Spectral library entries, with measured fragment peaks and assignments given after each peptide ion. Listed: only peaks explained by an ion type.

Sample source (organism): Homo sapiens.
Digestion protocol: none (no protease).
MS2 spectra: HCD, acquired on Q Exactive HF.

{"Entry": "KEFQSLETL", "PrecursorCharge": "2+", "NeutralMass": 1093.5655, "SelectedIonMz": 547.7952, "mass_to_charge": [84.046,84.082,86.098,101.072,102.056,120.082,132.103,173.130,201.125,213.089,215.141,231.099,233.152,240.137,243.136,276.137,620.309,733.394,862.439], "I": [0.156,0.381,1.000,0.077,0.217,0.181,0.534,0.069,0.082,0.073,0.078,0.044,0.312,0.063,0.075,0.043,0.047,0.048,0.063], "ion": ["imm. E-H2O","imm. K-NH3","imm. L/I","imm. Q","imm. E","imm. F","y1","internal-SL-CO","internal-SL","internal-ET-H2O","y2-H2O","internal-ET","y2","b2-H2O","internal-LE","internal-FQ","b5","b6","b7"]}
Confidence: 95%

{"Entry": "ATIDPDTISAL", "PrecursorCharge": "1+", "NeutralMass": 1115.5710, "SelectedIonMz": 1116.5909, "mass_to_charge": [86.098,173.094,296.126,314.137,328.116,330.169,401.206,427.222,429.165,498.260,514.255,585.293,613.289,696.326,698.379,714.336,716.388,809.410,827.423], "I": [0.243,0.294,0.700,1.000,0.150,0.189,0.366,0.430,0.343,0.146,0.242,0.147,0.128,0.476,0.110,0.332,0.332,0.292,0.163], "ion": ["imm. L/I","b2","internal-PDT-H2O","internal-PDT","internal-DPD","internal-TID","b4","internal-TIDP","internal-DPDT","b5","internal-PDTIS","a6","b6","b7-H2O","y7-H2O","b7","y7","b8-H2O","b8"]}
Confidence: 99%

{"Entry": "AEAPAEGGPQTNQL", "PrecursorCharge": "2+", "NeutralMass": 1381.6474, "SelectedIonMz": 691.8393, "mass_to_charge": [101.072,132.103,141.103,169.099,173.094,201.089,216.100,226.121,240.136,242.152,243.111,243.136,260.163,272.126,298.142,344.159,355.164,369.180,374.207,412.187,440.218,441.213,569.263,700.366,1111.547], "I": [0.118,0.080,0.094,0.212,0.250,1.000,0.077,0.157,0.098,0.269,0.143,0.199,0.130,0.350,0.343,0.066,0.061,0.165,0.061,0.061,0.072,0.091,0.182,0.103,0.084], "ion": ["imm. Q","y1","internal-AP-CO","internal-AP","a2","b2","internal-TN","internal-PQ","internal-APA","y2-H2O","internal-NQ","y2-NH3","y2","b3","internal-EAP","internal-QTN","internal-PAEG","b4","y3","internal-PAEGG","b5","internal-PQTN","b6","y6","y11"]}
Confidence: 99%